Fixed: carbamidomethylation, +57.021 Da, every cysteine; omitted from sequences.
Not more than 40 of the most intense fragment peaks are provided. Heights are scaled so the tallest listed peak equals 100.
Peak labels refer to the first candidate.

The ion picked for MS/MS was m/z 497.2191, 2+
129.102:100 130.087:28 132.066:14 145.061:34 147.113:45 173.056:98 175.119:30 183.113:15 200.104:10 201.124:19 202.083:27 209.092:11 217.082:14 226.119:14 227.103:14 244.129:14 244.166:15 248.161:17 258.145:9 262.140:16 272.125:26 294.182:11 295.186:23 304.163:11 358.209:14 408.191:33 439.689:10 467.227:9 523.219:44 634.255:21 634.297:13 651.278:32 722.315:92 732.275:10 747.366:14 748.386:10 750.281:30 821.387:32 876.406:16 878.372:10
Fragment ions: y1+ at 147.11, y2+ at 248.16, y3+ at 408.19, y4+ at 523.22, y5+ at 651.28, y6+ at 722.32, y7+ at 821.39, b1+ at 173.06, b2+ at 272.13, y1-H2O+ at 129.10, y1-NH3+ at 130.09, y5-NH3+ at 634.26, a1+ at 145.06, a2+ at 244.13, int AQ at 200.10
Matches:
* [+43.0058]-EVAQDCTK [firm, 99%]
Mods: carbamylation on the N-terminus
Theoretical neutral mass: 992.4233 Da
Explained intensity: 62%
Protein's organism: Homo sapiens

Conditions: Origin (species): Homo sapiens. Recorded for this sample: clinical group: histologically normal; time: adult; material: monocytes; extract: basic reversed-phase peptide fractionation; method: basic reversed-phase fractionation, LTQ Orbitrap Elite; fraction: 17. Protein digestion was performed with trypsin. The data were collected using HCD fragmentation.